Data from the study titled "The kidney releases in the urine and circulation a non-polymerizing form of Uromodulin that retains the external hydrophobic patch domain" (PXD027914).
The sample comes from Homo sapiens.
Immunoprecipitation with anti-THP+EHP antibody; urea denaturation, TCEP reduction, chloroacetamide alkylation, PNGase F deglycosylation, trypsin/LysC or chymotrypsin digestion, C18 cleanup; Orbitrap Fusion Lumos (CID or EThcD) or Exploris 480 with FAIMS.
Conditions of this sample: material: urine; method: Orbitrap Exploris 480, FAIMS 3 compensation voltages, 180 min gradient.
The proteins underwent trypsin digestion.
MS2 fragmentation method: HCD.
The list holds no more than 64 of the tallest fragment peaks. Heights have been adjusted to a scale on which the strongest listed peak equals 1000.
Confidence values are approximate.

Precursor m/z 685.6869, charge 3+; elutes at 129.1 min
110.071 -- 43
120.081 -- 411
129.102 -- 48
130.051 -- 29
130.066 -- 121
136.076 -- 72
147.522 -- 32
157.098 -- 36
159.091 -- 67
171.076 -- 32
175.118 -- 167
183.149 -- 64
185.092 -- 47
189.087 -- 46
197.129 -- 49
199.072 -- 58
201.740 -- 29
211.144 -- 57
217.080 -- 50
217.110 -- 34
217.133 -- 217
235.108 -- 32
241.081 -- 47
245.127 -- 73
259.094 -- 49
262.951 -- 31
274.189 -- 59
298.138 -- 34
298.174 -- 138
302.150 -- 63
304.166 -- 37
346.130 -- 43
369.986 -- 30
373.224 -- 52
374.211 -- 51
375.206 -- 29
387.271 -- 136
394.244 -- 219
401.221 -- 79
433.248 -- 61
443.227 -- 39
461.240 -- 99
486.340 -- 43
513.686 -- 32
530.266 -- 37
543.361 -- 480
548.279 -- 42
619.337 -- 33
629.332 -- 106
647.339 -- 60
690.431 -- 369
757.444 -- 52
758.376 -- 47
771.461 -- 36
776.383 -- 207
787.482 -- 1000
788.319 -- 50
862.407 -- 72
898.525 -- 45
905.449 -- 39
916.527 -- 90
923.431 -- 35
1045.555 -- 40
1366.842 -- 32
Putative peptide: SPLYSVEFSEEPFGVIVR (confident)
Error: +1.4 ppm | Matched intensity: 82% | Bond coverage: 15 of 17 | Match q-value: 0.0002 | Organism: Homo sapiens | Specificity: one end was not made by the enzyme
Identified fragments:
immonium F: 120.081
immonium Y: 136.076
a2+: 157.098
y1+: 175.118
internal-PL-CO: 183.149
b2+: 185.092
internal-SE-CO: 189.087
internal-SE-H2O: 199.072
internal-PL: 211.144
internal-SE: 217.080
internal-PF-CO: 217.133
internal-FS: 235.108
internal-EE-H2O: 241.081
internal-PF: 245.127
internal-EE: 259.094
y2+: 274.189
b3+: 298.174
internal-PFG: 302.150
internal-FGV: 304.166
y3+: 387.271
y7++: 394.244
internal-PFGV: 401.221
a4+: 433.248
b4-H2O+: 443.227
b4+: 461.240
y4+: 486.340
b5-H2O+: 530.266
y5+: 543.361
b5+: 548.279
b6-H2O+: 629.332
b6+: 647.339
y6+: 690.431
b7-H2O+: 758.376
b7+: 776.383
y7+: 787.482
y8-H2O+: 898.525
b8-H2O+: 905.449
y8+: 916.527
y9+: 1045.555